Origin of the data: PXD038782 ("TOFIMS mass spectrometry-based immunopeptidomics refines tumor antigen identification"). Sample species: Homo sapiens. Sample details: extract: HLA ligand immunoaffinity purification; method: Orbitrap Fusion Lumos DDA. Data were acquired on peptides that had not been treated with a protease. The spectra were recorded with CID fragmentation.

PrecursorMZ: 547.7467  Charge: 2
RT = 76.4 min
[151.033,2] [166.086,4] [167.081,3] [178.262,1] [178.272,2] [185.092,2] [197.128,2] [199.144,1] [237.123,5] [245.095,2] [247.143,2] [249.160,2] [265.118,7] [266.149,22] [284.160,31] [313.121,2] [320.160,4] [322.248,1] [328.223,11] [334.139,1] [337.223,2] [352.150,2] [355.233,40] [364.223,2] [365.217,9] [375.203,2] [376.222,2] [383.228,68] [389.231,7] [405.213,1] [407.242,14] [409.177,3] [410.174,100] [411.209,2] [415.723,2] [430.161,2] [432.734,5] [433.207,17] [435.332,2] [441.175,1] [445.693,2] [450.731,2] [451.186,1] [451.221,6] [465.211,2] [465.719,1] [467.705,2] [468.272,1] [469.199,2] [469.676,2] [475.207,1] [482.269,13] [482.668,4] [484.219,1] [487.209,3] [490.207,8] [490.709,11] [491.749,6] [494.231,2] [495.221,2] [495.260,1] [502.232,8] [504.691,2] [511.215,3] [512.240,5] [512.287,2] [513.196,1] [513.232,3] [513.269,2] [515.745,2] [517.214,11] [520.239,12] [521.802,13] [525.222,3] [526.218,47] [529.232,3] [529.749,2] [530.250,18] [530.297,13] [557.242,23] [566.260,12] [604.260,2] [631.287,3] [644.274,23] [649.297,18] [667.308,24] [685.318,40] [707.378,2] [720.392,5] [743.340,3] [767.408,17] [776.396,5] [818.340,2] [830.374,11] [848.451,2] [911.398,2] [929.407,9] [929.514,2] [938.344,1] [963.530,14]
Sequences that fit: {"TYSVSFPM[+15.9949]F": "almost certain"}
Modified residues: oxidation on M8 | Formula: C52H71N9O15S | Precursor error: -0.2 ppm | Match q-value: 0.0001 | Taxon: Homo sapiens
What each peak is: 166.086 -> y1; 237.123 -> a2; 265.118 -> b2; 313.121 -> y2; 334.139 -> b3-H2O; 352.150 -> b3; 410.174 -> y3; 433.207 -> b4-H2O; 451.221 -> b4; 515.745 -> precursor-CH4SO++; 520.239 -> b5-H2O; 557.242 -> y4; 644.274 -> y5; 667.308 -> b6-H2O; 685.318 -> b6; 743.340 -> y6; 830.374 -> y7; 911.398 -> b8-H2O; 929.407 -> b8